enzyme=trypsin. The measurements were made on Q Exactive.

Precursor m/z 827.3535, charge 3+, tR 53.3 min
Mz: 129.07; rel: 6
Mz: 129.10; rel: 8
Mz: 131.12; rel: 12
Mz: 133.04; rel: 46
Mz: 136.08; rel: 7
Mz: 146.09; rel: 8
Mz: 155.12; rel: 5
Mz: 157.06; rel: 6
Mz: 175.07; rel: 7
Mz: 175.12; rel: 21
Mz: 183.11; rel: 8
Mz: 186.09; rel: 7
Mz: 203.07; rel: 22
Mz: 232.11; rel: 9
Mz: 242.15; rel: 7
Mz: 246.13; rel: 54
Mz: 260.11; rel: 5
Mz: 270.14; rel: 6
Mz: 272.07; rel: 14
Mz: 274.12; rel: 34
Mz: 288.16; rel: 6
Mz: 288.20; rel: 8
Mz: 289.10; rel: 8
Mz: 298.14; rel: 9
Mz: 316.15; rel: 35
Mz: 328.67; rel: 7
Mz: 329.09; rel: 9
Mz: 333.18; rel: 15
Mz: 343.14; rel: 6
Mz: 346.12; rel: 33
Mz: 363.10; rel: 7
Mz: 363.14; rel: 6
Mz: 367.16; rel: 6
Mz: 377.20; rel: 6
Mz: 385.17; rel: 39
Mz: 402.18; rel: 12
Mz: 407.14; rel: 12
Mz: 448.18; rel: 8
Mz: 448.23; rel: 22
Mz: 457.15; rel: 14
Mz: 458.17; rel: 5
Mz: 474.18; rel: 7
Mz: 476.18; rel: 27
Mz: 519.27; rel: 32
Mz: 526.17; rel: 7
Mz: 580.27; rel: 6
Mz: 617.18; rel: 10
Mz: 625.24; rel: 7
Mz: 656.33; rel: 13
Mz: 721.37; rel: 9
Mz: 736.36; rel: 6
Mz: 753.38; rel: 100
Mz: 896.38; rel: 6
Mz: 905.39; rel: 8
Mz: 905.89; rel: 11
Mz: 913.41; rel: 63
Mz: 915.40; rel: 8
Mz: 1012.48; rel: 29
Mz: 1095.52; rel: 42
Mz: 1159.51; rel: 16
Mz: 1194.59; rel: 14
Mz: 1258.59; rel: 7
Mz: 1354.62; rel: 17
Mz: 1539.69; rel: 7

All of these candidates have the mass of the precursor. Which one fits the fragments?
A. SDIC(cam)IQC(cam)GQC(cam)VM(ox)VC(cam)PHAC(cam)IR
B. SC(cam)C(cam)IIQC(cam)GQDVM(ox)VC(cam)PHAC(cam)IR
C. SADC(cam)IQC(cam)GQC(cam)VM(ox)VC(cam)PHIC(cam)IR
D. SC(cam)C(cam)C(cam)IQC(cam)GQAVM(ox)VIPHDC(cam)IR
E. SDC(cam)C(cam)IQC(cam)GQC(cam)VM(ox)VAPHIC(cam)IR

A
The b and y ion matches total 16 for A, 13 for B, 3 for C, 3 for D and 5 for E.

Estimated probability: 99%
Peak labels: y1 at 175.12, y2 at 288.20, y3 at 448.23, y4 at 519.27, y5 at 656.33, y5++ at 328.67, y6 at 753.38, y6++ at 377.20, y7 at 913.41, y8 at 1012.48, y9 at 1159.51, y9++ at 580.27, y10 at 1258.59, b2 at 203.07, b3 at 316.15, b4 at 476.18, y6-NH3 at 736.36, y7-NH3 at 896.38, y9-CH4SO at 1095.52, y10-CH4SO at 1194.59, y11-CH4SO at 1354.62, y13-CH4SO at 1539.69, b3-H2O at 298.14, b4-H2O at 458.17, a2 at 175.07, a3 at 288.16, a4 at 448.18, GQ internal at 186.09, C(cam)V-CO internal at 232.11, IQ internal at 242.15, IC(cam)-CO internal at 246.13, C(cam)V internal at 260.11, IC(cam) internal at 274.12, QC(cam) internal at 289.10, QC(cam)G internal at 346.12, C(cam)IQ internal at 402.18, C(cam)VM(ox) internal at 407.14, QC(cam)GQ internal at 474.18, C(cam) immonium at 133.04